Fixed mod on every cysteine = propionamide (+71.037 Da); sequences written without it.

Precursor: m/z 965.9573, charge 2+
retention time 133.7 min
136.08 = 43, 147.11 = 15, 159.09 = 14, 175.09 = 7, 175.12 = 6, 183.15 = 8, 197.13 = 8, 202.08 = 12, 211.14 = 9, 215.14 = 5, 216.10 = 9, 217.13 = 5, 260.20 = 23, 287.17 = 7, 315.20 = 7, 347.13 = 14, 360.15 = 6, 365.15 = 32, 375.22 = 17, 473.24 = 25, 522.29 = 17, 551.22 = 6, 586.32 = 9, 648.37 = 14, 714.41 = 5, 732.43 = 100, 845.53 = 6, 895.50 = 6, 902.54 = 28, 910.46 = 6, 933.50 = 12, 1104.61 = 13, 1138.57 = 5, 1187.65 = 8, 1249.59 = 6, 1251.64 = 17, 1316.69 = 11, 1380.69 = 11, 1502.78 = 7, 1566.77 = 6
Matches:
1. NSYWEM[Oxidation]W[Oxidation]GLPLFDIK, probability 0.45
2. NSYWEM[Oxidation]W[Oxidation]GLPLFDLK, probability 0.45
The I/L forms fit the peaks equally well.
Annotated peaks (top candidate): {"y1 +K": 147.11, "y2 +I": 260.20, "y3 +D": 375.22, "y4 +F": 522.29, "y6 +PL": 732.43, "y8 +GL": 902.54, "y9 +W[Oxidation]": 1104.61, "y10 +M[Oxidation]": 1251.64, "y11 +E": 1380.69, "y12 +W": 1566.77, "b2 +NS": 202.08, "b3 +Y": 365.15, "b4 +W": 551.22, "y6-H2O": 714.41, "y10-CH4SO": 1187.65, "y11-CH4SO": 1316.69, "b3-H2O": 347.13, "internal-LP-CO": 183.15, "internal-LP": 211.14, "internal-PLFD": 473.24, "internal-PLFDI": 586.32, "Imm-Y": 136.08, "Imm-W": 159.09}

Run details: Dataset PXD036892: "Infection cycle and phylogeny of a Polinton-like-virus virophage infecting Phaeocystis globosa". Viral lysates: SDS lysis, SDS-PAGE and in-gel trypsin digestion, 60 min gradient. Cells: SDS lysis, bead beating and sonication, S-Trap in-solution trypsin digestion, 120 min gradient. Nano-LC-MS/MS on Q Exactive Plus or HF, positive mode, data-dependent HCD. Sample conditions: method: Q Exactive HF. Digestion enzyme: trypsin. Fragmentation method: HCD.